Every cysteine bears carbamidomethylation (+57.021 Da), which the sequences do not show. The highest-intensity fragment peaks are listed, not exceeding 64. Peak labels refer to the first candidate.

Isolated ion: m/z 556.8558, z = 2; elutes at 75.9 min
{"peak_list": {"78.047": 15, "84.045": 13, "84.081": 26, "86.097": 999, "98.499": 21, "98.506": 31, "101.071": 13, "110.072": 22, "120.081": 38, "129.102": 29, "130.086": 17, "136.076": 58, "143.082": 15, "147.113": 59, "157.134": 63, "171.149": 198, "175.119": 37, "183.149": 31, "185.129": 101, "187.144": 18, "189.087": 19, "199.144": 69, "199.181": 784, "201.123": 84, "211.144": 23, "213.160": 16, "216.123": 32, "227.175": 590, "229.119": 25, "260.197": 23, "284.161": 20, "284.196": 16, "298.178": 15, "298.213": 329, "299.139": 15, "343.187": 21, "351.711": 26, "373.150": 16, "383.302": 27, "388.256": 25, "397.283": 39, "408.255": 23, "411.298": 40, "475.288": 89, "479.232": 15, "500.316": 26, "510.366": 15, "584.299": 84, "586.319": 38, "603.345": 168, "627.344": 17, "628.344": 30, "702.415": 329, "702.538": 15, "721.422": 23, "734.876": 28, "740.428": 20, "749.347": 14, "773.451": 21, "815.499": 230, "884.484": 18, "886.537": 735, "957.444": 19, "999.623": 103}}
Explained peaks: 147.113 = y1+ +K; 260.197 = y2+ +L; 388.256 = y4+ +GA; 475.288 = y5+ +S; 603.345 = y6+ +Q; 702.415 = y7+ +V; 351.711 = y7++; 815.499 = y8+ +L; 408.255 = y8++; 886.537 = y9+ +A; 999.623 = y10+ +L; 500.316 = y10++; 227.175 = b2+ +IL; 298.213 = b3+ +A; 411.298 = b4+ +L; 510.366 = b5+ +V; 129.102 = y1-H2O+; 130.086 = y1-NH3+; 586.319 = y6-NH3+; 199.181 = a2+; 383.302 = a4+; 157.134 = int LA-CO; 185.129 = int LA; 213.160 = int LV; 284.196 = int ALV; 397.283 = int LALV; 84.045 = immonium Q-NH3; 84.081 = immonium K-NH3; 86.097 = immonium L/I; 101.071 = immonium Q
Best hit: ILALVQSGALK - firm, 99%
Elemental formula: C51H93N13O14
Mass error: +0.5 ppm
Bonds covered: 9 of 10
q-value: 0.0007
Neutral mass: 1111.697 Da
Order taken from the database: G8-A9

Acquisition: Species listed for the study: Caenorhabditis briggsae and Pristionchus pacificus. The sample: material: whole animals (gravid adults); genotype: wild type; treatment: IgG control (rabbit IgG); time: adult; extract: immunoprecipitation. Proteins were subjected to digestion with trypsin. Fragmentation by HCD; spectra measured on Q Exactive Plus.